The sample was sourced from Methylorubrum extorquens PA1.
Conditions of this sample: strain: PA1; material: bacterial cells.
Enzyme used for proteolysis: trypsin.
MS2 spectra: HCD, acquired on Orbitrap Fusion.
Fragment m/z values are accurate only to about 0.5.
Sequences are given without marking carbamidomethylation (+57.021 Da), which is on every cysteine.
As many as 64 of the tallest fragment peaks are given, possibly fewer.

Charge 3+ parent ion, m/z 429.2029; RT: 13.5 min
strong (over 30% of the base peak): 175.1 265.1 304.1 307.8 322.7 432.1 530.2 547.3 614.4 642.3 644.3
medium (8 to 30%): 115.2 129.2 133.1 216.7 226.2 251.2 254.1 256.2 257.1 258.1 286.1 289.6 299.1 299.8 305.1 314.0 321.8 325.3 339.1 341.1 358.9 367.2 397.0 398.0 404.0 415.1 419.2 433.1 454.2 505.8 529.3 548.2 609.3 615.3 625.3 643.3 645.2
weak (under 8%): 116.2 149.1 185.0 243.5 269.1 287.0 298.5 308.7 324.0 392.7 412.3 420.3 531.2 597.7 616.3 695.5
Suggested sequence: CDRPIPQDER
Confidence in the match: almost certain
Alternatives: none in contention
Modified residues: only the fixed ones; Elemental formula: C51H84N18O19S; Calculated mass: 1284.5881 Da; Mass error: -0.9 ppm; Intensity explained: 52%; Bond coverage: 8 of 9; Source protein: CTP synthase (pyrG, B7KUU9); Precursor neutral mass: 1284.587 Da; Order not fixed by the main ion series: C1-D2
Marked peaks:
ion	m/z
a1	133.1
y1	175.1
b3++	216.7
b4++	265.1
y2-H2O	286.1
y2	304.1
b5++	321.8
y5++	322.7
y3	419.2
y3 isotope	420.3
b3	432.1
b3 isotope	433.1
y8++	505.8
b4	529.3
y4	547.3
y4 isotope	548.2
b5	642.3
b5 isotope	643.3
y5	644.3
y5 isotope	645.2